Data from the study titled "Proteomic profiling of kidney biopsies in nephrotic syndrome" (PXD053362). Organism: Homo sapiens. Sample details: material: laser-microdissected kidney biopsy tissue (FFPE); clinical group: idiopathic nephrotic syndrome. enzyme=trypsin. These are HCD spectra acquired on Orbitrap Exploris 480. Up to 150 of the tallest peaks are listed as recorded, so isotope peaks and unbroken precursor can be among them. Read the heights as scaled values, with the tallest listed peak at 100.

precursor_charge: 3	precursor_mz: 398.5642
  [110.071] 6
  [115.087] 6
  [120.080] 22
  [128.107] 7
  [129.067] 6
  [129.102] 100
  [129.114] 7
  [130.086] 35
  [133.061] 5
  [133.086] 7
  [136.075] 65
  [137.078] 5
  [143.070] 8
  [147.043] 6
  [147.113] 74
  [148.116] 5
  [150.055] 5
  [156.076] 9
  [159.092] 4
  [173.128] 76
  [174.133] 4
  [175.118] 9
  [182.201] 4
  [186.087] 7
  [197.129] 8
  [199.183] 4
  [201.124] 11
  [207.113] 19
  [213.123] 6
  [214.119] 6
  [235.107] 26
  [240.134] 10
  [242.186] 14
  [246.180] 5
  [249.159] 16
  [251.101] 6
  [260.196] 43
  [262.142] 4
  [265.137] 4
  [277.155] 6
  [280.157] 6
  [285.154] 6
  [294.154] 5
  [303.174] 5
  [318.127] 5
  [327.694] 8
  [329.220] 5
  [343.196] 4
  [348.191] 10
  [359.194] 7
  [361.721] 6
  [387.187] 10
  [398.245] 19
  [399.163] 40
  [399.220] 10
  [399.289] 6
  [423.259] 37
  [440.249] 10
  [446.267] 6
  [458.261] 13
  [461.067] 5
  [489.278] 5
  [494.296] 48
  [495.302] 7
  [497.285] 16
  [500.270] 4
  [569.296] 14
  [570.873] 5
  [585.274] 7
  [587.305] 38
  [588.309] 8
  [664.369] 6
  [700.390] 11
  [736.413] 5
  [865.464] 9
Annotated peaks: 147.113: y1, 260.196: y2, 423.259: y3, 494.296: y4, 736.413: y6, 865.464: y7, 497.285: y8(2+), 201.124: b2, 329.220: b3, 458.261: b4, 587.305: b5, 294.154: b5(2+), 700.390: b6, 129.102: y1-H2O, 130.086: y1-NH3, 242.186: y2-H2O, 440.249: b4-H2O, 569.296: b5-H2O, 285.154: b5-H2O(2+), 173.128: a2, 207.113: internal AY-CO, 235.107: internal AY, 249.159: internal YL-CO, 277.155: internal YL, 348.191: internal LAY, 387.187: internal KEE, 500.270: internal LKEE, 136.075: imm(Y), 137.078: imm(Y) isotope, 148.116: y1 isotope, 174.133: a2 isotope, 495.302: y4 isotope, 588.309: b5 isotope
Sequence: SLKEELAYLK, 99%
Calculated mass: 1192.6703 Da | Precursor mass error: +0.4 ppm | Share of listed intensity explained: 70% | Cleavages seen: 8 of 9 | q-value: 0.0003 | Measured neutral mass: 1192.671 Da | Cleavage: one end was not made by the enzyme | Residues whose order the peaks leave open: S1-L2